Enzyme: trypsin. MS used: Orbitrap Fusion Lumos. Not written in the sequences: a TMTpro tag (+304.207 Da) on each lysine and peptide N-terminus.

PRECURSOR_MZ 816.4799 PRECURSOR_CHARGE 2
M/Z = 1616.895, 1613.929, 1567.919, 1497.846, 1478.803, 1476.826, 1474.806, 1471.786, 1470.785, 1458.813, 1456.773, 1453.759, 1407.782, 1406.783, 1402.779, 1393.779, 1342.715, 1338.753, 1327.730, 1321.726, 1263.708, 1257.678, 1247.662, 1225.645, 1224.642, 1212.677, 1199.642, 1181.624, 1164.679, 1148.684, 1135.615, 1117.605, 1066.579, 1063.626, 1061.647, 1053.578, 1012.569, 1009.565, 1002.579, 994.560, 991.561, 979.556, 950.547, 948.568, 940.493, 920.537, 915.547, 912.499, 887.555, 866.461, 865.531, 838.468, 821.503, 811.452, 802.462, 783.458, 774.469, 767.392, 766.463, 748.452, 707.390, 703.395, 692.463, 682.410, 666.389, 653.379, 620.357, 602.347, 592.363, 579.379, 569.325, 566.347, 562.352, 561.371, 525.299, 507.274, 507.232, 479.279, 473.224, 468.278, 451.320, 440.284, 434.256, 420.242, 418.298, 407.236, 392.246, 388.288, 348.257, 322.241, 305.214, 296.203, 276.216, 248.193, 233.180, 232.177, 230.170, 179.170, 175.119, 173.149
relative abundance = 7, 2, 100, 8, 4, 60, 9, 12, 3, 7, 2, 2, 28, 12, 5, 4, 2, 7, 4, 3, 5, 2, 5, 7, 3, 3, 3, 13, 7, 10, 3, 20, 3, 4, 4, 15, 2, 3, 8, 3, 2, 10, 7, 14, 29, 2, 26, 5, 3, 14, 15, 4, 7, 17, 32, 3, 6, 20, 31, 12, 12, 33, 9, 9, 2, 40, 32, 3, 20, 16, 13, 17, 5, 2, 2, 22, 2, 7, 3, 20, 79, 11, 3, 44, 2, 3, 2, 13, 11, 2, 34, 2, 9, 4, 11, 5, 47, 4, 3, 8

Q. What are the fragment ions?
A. y1 (451.320), y2 (579.379), y3 (692.463), y4 (821.503), y5 (950.547), y6 (1063.626), y7 (1164.679), b1 (468.278), b2 (569.325), b3 (682.410), b4 (811.452), b5 (940.493), b6 (1053.578), y2-H2O (561.371), y2-NH3 (562.352), a1 (440.284), a4 (783.458), a5 (912.499), TLEE internal (473.224), intact tag (305.214)

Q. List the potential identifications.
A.
- YTLEEIQK, probability 99%

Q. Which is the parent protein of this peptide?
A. Cytochrome b5 (Cyb5a, P56395), residues 12 to 19.

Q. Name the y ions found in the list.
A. y1, y2, y3, y4, y5, y6 and y7.